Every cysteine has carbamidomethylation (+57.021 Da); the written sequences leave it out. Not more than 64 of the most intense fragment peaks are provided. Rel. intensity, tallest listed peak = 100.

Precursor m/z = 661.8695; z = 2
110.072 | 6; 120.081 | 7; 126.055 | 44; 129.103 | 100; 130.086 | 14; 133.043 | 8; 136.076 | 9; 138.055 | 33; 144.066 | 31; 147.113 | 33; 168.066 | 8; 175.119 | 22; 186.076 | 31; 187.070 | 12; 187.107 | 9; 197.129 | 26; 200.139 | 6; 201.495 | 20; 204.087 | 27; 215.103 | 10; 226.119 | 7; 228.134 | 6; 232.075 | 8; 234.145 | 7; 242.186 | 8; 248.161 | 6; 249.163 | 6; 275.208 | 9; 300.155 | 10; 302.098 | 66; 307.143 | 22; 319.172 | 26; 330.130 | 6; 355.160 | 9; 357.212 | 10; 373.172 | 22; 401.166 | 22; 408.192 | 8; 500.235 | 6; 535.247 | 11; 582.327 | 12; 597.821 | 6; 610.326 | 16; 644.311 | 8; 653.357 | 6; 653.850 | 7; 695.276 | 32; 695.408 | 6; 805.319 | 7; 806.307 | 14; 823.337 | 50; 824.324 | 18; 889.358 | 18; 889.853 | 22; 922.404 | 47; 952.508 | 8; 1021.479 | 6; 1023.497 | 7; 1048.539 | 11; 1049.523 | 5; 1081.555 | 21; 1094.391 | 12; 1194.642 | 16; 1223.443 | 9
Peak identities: [(129.103, "y1-H2O"), (130.086, "y1-NH3"), (136.076, "imm Y"), (147.113, "y1"), (242.186, "b2"), (275.208, "y2"), (582.327, "y5"), (597.821, "y10 2+"), (610.326, "b5-H2O"), (653.357, "parent-NH3 2+"), (695.408, "y6"), (952.508, "y8"), (1048.539, "b9"), (1081.555, "y9"), (1194.642, "y10")]
Likeliest peptide: KLEQEISGYKK
P(correct): 0.99
Elemental formula: C59H99N15O19 | Theoretical neutral mass: 1321.7242 Da | Matched intensity: 25% | Bond coverage: 7 of 10 | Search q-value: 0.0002 | Observed mass: 1321.724 Da | Residues the ladder does not order: Q4-E5, S7-Y9

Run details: The analysed material came from Tenebrio molitor. Recorded for this sample: material: ovary; time: 1 days post-eclosion. Protease for the digest: trypsin. Setup: Q Exactive HF, HCD.